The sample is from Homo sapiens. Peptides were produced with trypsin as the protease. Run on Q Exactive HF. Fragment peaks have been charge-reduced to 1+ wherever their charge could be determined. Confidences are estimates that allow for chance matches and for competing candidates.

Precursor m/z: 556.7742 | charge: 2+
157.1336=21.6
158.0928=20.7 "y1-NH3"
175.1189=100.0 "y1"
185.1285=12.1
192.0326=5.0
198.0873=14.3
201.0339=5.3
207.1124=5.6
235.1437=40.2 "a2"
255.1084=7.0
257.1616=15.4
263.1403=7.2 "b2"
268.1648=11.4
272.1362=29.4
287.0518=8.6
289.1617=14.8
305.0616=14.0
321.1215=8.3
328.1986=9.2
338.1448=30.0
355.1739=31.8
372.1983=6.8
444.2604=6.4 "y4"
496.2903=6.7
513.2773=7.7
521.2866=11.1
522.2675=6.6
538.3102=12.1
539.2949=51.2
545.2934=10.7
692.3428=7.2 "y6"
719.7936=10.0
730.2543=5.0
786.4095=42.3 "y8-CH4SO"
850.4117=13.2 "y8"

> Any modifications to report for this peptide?
Yes. The peptide carries the following: oxidation on M5.

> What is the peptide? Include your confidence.
YVSAM(+15.99)TTPAR - high, 99%

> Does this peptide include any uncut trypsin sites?
None.

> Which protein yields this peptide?
Pro-neuregulin-1, membrane-bound isoform (NRG1, Q02297), residues 424 to 433.